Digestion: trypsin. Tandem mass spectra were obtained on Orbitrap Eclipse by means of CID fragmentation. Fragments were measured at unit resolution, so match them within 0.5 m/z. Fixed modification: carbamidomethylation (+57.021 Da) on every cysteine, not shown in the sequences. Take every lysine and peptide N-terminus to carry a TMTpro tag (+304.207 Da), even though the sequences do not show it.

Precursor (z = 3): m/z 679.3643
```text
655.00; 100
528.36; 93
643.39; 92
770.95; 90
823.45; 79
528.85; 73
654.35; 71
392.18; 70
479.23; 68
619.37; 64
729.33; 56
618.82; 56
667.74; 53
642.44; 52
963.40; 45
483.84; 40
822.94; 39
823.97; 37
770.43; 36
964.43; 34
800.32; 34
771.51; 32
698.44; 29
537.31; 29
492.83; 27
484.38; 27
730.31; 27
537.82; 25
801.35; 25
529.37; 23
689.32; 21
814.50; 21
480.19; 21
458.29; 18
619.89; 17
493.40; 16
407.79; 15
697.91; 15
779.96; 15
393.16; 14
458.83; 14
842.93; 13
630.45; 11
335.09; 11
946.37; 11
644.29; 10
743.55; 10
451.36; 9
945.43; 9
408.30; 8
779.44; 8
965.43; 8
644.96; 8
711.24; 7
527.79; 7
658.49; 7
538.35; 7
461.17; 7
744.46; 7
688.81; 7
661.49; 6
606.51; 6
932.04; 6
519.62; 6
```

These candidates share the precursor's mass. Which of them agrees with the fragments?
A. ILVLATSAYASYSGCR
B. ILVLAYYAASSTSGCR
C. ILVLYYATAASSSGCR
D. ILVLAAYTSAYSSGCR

Best fit: A
Compare the matched b and y ions: 10 for A, 7 for B, 6 for C and 8 for D.

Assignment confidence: very strong
Identified fragments: 335.09 (y2); 392.18 (y3); 393.16 (y3 isotope); 461.17 (y4-H2O); 479.23 (y4); 480.19 (y4 isotope); 528.36 (b8-H2O++); 537.31 (b8++); 619.37 (b9++); 630.45 (b3); 642.44 (y5); 654.35 (b10++); 697.91 (b11++); 711.24 (y6-H2O); 729.33 (y6); 730.31 (y6 isotope); 743.55 (b4); 770.43 (b12-H2O++); 779.44 (b12++); 800.32 (y7); 823.45 (b13++); 945.43 (y8-H2O); 946.37 (y8-NH3); 963.40 (y8); 964.43 (y8 isotope)